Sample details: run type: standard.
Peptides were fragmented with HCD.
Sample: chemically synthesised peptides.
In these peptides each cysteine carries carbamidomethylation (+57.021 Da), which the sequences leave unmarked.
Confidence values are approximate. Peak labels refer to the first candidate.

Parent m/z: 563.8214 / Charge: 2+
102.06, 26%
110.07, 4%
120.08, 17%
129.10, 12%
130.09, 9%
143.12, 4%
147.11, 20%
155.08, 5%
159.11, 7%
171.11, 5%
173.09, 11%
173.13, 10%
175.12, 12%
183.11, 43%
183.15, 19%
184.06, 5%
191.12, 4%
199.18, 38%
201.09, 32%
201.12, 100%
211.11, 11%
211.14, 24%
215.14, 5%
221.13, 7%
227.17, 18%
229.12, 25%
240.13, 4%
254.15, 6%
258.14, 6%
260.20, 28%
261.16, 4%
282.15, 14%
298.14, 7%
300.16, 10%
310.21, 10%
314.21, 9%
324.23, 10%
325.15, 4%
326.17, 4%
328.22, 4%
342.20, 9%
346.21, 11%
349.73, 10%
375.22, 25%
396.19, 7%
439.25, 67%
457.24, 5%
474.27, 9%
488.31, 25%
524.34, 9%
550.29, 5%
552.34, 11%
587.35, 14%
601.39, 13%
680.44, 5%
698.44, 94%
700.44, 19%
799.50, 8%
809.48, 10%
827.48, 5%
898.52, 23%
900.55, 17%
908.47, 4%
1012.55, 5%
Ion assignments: 102.06 -> a1; 129.10 -> y1-H2O; 130.09 -> y1-NH3; 143.12 -> int(VA-CO); 147.11 -> y1; 171.11 -> int(VA); 173.09 -> int(AE-CO); 183.15 -> int(PL-CO); 199.18 -> int(LL-CO); 201.09 -> int(AE); 201.12 -> a2; 211.11 -> b2-H2O; 211.14 -> int(PL); 227.17 -> int(LL); 229.12 -> b2; 260.20 -> y2; 282.15 -> b3-H2O; 298.14 -> int(AEP); 300.16 -> b3; 324.23 -> int(PLL); 342.20 -> int(LLD); 349.73 -> y6²⁺; 375.22 -> y3; 439.25 -> int(PLLD); 488.31 -> y4; 552.34 -> int(PLLDL); 601.39 -> y5; 680.44 -> y6-H2O; 698.44 -> y6; 809.48 -> y7-H2O; 827.48 -> y7; 898.52 -> y8
Proposed peptides:
* EVAEPLLDLK 0.99
Calculated monoisotopic mass: 1125.6281 Da | Intensity explained: 72% | Bond coverage: 8 of 9